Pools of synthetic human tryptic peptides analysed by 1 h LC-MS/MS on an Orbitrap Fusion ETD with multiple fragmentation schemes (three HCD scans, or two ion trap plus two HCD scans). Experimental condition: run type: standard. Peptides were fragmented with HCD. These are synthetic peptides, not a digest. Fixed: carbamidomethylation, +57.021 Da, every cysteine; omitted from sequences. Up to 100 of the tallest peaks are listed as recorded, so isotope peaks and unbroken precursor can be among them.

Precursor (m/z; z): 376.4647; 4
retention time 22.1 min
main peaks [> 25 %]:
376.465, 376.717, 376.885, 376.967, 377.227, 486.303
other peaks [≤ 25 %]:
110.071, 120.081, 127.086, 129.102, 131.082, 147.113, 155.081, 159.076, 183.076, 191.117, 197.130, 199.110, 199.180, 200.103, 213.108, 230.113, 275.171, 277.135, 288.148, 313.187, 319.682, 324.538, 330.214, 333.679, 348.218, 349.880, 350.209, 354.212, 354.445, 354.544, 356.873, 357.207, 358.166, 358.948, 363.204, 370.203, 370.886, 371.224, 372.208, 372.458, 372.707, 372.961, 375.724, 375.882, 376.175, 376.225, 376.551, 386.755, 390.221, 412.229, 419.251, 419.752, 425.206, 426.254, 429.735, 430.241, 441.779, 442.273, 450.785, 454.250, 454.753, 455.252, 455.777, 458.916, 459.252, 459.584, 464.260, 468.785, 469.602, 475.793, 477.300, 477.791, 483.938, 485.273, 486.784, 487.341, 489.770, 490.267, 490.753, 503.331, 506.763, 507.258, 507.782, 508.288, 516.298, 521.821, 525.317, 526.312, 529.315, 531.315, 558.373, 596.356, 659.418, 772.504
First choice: RMHQLLQALHQK
Certainty: probable, 90%
Modifications: none; Formula: C65H111N23O16S; Precursor error: -0.2 ppm; Share of listed intensity explained: 33%; Backbone bonds with an ion: 10 of 11; Precursor neutral mass: 1501.830 Da
Identified fragments: [(147.113, "y1+"), (275.171, "y2+"), (412.229, "y3+"), (525.317, "y4+"), (596.356, "y5+"), (419.251, "y7++"), (475.793, "y8++"), (288.148, "b2+"), (425.206, "b3+"), (213.108, "b3++"), (277.135, "b4++"), (333.679, "b5++"), (390.221, "b6++"), (454.250, "b7++"), (489.770, "b8++"), (129.102, "y1-H2O+"), (531.315, "y9-NH3++"), (372.208, "p-NH3++++"), (376.465, "p++++"), (110.071, "imm H"), (372.458, "p-NH3++++ M+1"), (372.707, "p-NH3++++ M+2"), (372.961, "p-NH3++++ M+3"), (376.717, "p++++ M+1"), (376.967, "p++++ M+2"), (419.752, "y7++ M+1"), (454.753, "b7++ M+1"), (455.252, "b7++ M+2"), (490.267, "b8++ M+1")]